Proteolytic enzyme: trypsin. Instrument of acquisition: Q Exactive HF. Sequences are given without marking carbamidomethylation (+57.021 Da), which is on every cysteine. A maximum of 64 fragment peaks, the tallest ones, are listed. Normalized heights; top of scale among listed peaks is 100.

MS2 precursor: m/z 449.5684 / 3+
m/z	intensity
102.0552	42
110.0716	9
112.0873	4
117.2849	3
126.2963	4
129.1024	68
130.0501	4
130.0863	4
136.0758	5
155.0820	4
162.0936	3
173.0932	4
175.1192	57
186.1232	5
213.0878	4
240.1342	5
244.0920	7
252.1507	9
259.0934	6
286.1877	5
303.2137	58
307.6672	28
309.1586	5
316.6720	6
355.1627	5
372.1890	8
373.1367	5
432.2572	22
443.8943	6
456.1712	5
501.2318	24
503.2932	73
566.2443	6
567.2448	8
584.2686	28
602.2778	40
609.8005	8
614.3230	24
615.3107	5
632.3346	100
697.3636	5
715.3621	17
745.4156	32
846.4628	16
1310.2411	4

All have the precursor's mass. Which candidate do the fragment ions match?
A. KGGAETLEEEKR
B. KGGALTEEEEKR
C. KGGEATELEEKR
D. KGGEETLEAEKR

Best fit: D
Matching b and y ions: 5 for A, 5 for B, 6 for C and 15 for D.

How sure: confident
Peak annotations: 632.3346 -> y5 | 503.2932 -> y4 | 303.2137 -> y2 | 175.1192 -> y1 | 102.0552 -> imm E | 602.2778 -> b6 | 745.4156 -> y6 | 307.6672 -> y5-H2O^2+ | 584.2686 -> b6-H2O | 501.2318 -> b5 | 614.3230 -> y5-H2O | 432.2572 -> y3 | 715.3621 -> b7 | 846.4628 -> y7 | 252.1507 -> y4^2+ | 372.1890 -> b4 | 609.8005 -> y11^2+ | 244.0920 -> internal-GGE | 443.8943 -> prec-NH3^3+ | 316.6720 -> y5^2+ | 259.0934 -> internal-EE | 286.1877 -> y2-NH3 | 615.3107 -> y5-NH3 | 355.1627 -> b4-NH3 | 373.1367 -> internal-GGEE | 186.1232 -> b2 | 112.0873 -> imm R-NH3